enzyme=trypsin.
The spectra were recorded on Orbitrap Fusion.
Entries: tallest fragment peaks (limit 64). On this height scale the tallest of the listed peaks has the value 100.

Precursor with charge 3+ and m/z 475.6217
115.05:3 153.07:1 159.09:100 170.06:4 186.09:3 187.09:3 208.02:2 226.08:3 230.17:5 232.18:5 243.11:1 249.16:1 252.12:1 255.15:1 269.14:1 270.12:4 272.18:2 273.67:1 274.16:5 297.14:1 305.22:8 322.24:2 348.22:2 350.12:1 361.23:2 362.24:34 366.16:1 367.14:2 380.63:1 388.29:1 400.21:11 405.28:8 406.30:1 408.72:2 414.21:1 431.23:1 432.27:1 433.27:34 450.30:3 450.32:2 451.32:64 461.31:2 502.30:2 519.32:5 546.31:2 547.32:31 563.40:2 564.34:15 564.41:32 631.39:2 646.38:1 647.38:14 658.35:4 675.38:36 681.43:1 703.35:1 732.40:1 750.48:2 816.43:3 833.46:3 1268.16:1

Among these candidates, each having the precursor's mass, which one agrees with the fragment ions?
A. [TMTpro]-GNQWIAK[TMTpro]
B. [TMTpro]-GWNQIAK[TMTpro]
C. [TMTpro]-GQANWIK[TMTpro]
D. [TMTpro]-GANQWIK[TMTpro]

D, which is [TMTpro]-GANQWIK[TMTpro]. b and y ions matched to peaks: 2 for A, 2 for B, 5 for C and 7 for D.

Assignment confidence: confident
Assigned peaks:
Imm-W 159.09
y1 451.32
b4 675.38
b1 362.24
b2 433.27
y2 564.41
b3 547.32
a4 647.38
whole tag 305.22
a2 405.28
a3 519.32
b4-NH3 658.35
int. AN 186.09
y3 750.48
int. NQ 243.11